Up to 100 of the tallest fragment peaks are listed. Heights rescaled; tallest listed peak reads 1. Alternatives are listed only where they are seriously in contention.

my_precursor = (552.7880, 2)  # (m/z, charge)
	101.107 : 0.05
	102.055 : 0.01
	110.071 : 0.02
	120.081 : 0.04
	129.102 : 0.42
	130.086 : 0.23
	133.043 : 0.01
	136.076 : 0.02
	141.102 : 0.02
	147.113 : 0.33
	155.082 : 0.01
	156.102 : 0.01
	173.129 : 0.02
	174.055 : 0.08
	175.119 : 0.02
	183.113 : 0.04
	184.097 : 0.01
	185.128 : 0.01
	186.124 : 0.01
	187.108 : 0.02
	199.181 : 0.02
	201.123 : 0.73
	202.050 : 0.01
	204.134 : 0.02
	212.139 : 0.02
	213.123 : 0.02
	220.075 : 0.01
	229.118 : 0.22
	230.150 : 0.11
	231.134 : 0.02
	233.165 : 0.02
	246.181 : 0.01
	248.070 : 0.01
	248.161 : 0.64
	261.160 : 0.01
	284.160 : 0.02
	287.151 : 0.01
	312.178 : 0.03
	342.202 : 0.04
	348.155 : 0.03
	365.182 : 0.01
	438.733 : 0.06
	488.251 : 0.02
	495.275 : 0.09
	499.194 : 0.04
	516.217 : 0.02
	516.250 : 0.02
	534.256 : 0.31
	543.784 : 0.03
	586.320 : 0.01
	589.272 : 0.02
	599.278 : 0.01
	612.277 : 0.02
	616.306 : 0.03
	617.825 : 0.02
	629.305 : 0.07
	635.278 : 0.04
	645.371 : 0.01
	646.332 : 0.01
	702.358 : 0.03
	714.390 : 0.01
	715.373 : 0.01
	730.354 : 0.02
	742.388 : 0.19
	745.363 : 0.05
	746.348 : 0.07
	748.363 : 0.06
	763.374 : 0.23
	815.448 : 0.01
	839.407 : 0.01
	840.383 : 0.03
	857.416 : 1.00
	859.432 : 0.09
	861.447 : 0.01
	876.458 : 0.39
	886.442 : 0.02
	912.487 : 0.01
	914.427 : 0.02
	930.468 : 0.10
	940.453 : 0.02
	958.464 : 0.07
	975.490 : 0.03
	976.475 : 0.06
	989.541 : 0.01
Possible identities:
#1 DLLFRD[-18.0106]DTK (prob. 85%)
#2 another sequence or form (prob. 15%)
Modified residues: dehydration on D6
Formula: C49H77N13O16
Monoisotopic mass: 1103.5611 Da
Precursor error: +0.3 ppm
Share of listed intensity explained: 79%
Bond coverage: 8 of 8
Matched peaks: 101.107 is imm K; 120.081 is imm F; 129.102 is y1-H2O; 130.086 is y1-NH3; 147.113 is y1; 201.123 is a2; 229.118 is b2; 230.150 is y2-H2O; 231.134 is y2-NH3; 233.165 is int(LF-CO); 248.161 is y2; 261.160 is int(LF); 342.202 is b3; 438.733 is y7 2+; 495.275 is y8 2+; 516.217 is int(FRD[-18.0106]D); 543.784 is p-H2O 2+; 599.278 is y5-NH3; 616.306 is y5; 645.371 is b5; 714.390 is a6; 742.388 is b6; 745.363 is y6-H2O; 746.348 is y6-NH3; 763.374 is y6; 839.407 is b7-H2O; 840.383 is b7-NH3; 857.416 is b7; 859.432 is y7-NH3; 876.458 is y7; 930.468 is a8; 940.453 is b8-H2O; 958.464 is b8; 989.541 is y8

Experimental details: The material is from Mus musculus. Experimental condition: material: blood plasma. Proteolysis was carried out with trypsin. The data were collected using HCD fragmentation.